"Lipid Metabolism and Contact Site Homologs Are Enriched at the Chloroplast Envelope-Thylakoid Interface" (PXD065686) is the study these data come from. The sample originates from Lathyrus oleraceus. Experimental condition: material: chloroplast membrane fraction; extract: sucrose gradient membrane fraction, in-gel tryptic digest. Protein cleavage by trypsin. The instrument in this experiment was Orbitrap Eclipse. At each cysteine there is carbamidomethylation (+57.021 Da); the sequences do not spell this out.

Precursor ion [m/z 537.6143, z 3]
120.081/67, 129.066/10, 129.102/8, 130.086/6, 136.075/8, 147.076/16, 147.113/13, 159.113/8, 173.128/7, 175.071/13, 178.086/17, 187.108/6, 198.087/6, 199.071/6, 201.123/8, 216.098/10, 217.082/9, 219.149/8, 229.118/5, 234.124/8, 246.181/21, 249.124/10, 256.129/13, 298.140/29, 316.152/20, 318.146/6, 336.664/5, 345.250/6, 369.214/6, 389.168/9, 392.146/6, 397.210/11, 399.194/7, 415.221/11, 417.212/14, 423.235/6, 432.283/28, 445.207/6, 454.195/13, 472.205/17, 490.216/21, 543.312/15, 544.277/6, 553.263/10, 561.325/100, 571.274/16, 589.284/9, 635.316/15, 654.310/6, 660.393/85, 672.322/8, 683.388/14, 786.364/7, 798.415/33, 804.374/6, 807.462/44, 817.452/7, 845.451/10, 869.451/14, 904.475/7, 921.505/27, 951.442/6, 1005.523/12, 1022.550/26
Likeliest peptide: SSVDTVTNFVESVVK
How sure: 99%
Competing matches: none
Theoretical neutral mass: 1609.8199 Da | Error: +0.7 ppm | Intensity explained: 74% | Backbone bonds with an ion: 12 of 14 | Species: Pisum sativum | Measured neutral mass: 1609.821 Da
Fragment assignments:
147.11 → y1
246.18 → y2
345.25 → y3
173.13 → y3^2
432.28 → y4
561.33 → y5
660.39 → y6
807.46 → y7
921.51 → y8
1022.55 → y9
175.07 → b2
389.17 → b4
490.22 → b5
589.28 → b6
804.37 → b8
951.44 → b9
129.10 → y1-H2O
130.09 → y1-NH3
543.31 → y5-H2O
904.48 → y8-NH3
1005.52 → y9-NH3
256.13 → b3-H2O
472.21 → b5-H2O
571.27 → b6-H2O
672.32 → b7-H2O
786.36 → b8-H2O
147.08 → a2
159.11 → internal-SV-CO
187.11 → internal-SV
198.09 → internal-TN-H2O
199.07 → internal-DT-H2O
201.12 → internal-TV
216.10 → internal-TN
217.08 → internal-DT
229.12 → internal-VE
298.14 → internal-VDT-H2O
316.15 → internal-VDT
415.22 → internal-VDTV
120.08 → imm(F)